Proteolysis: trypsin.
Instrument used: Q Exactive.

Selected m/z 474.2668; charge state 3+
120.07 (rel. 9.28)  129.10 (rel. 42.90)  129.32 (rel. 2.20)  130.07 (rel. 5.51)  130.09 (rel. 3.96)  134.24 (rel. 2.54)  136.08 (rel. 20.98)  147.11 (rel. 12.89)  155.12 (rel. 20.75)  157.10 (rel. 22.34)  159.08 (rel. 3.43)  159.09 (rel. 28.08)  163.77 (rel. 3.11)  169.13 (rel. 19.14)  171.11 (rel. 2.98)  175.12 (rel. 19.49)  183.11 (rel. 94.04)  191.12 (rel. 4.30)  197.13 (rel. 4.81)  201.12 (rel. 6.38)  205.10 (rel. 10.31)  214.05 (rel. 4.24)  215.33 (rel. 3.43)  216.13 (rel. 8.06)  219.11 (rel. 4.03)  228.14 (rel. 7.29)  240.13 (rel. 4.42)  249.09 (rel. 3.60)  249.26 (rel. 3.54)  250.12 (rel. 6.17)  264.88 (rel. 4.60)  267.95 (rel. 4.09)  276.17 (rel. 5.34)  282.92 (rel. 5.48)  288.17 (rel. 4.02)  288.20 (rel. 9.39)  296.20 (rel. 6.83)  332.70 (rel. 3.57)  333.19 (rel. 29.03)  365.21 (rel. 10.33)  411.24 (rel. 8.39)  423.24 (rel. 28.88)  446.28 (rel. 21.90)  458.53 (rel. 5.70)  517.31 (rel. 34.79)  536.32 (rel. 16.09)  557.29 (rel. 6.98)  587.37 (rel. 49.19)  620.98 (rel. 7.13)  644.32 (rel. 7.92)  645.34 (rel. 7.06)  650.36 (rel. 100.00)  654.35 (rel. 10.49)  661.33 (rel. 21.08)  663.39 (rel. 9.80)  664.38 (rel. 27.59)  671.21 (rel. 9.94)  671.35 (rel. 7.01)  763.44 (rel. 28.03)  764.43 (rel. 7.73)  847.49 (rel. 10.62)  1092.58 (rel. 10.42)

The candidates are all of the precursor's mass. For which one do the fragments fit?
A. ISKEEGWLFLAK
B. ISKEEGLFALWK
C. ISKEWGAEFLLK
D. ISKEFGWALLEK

ISKEEGLFALWK (B).

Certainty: near certain, 99%
Peak annotations: 183.11: b2-H2O, 129.10: y1-H2O, 517.31: y4, 333.19: y2, 159.09: Imm-W, 664.38: y5, 446.28: y3, 147.11: y1, 654.35: y11^2+, 1092.58: y9, 644.32: b6, 645.34: y11-H2O^2+, 201.12: b2, 130.09: y1-NH3, 332.70: y5^2+